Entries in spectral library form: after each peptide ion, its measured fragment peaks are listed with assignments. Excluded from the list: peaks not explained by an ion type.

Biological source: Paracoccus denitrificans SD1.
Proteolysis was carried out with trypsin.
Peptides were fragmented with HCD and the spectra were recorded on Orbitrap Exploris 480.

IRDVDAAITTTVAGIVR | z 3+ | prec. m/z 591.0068
173.128(4) [int. TV-28]
175.120(15) [y1]
201.124(3) [int. TV]
215.139(4) [int. IT]
257.160(6) [y2-17]
274.187(4) [y2]
371.196(9) [b7^2]
427.739(7) [b8^2]
444.292(46) [y4]
469.259(6) [b9-18^2]
478.265(15) [b9^2]
515.330(64) [y5]
570.307(10) [b11-18^2]
599.316(14) [b5]
614.398(39) [y6]
670.352(20) [b6]
713.396(10) [a7]
715.446(40) [y7]
741.389(100) [b7]
816.493(32) [y8]
826.483(13) [a8]
854.472(39) [b8]
917.542(33) [y9]
937.508(6) [b9-18]
955.521(9) [b9]
1139.609(7) [b11-18]
Confidence: 99%

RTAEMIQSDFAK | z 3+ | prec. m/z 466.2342
101.071(13) [imm. Q]
102.055(4) [imm. E]
104.053(29) [imm. M]
120.081(24) [imm. F]
129.102(8) [y1-18]
130.086(5) [y1-17]
147.113(13) [y1]
218.150(14) [y2]
242.150(3) [int. IQ]
313.114(3) [int. QSD-18]
329.193(6) [b3]
331.124(3) [int. QSD]
339.166(7) [y6-18^2]
350.134(6) [int. SDF]
365.218(14) [y3]
421.168(3) [int. SDFA]
430.241(7) [a4]
458.235(74) [b4]
480.246(7) [y4]
561.281(23) [a5]
567.277(28) [y5]
571.266(2) [b5-18]
589.276(100) [b5]
674.365(14) [a6]
677.325(11) [y6-18]
678.310(28) [y6-17]
695.335(31) [y6]
702.358(15) [b6]
808.420(6) [y7]
Confidence: 99%

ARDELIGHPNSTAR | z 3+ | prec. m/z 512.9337
110.072(84) [imm. H]
167.093(13) [int. GH-28]
175.119(17) [y1]
195.088(5) [int. GH]
212.103(5) [int. PN]
314.166(3) [y6-18^2]
314.658(6) [y6-17^2]
323.170(42) [y6^2]
391.699(5) [y7^2]
434.236(14) [y4]
446.737(12) [b8^2]
472.217(7) [b4]
507.261(6) [prec-17^3]
548.278(23) [y5]
552.287(3) [b10^2]
585.302(14) [b5]
628.305(5) [y6-17]
645.331(100) [y6]
670.387(5) [a6]
698.387(9) [b6]
727.407(6) [a7]
755.405(67) [b7]
864.467(13) [a8]
892.466(24) [b8]
Confidence: 99%

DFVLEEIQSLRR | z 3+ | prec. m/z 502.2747
112.087(4) [imm. R-17]
120.081(24) [imm. F]
175.119(16) [y1]
185.164(9) [int. VL-28]
213.159(6) [int. VL]
215.139(7) [int. LE-28]
235.107(97) [a2]
243.133(6) [int. LE]
245.092(2) [b2-18]
263.102(43) [b2]
362.170(7) [b3]
372.176(4) [int. LEE]
386.743(7) [y6^2]
451.264(13) [y7^2]
506.779(5) [y8-18^2]
514.310(4) [y4-17]
515.785(41) [y8^2]
572.327(100) [y9^2]
621.861(82) [y10^2]
642.367(4) [y5-17]
884.489(2) [y7-17]
1013.529(2) [y8-17]
Confidence: 99%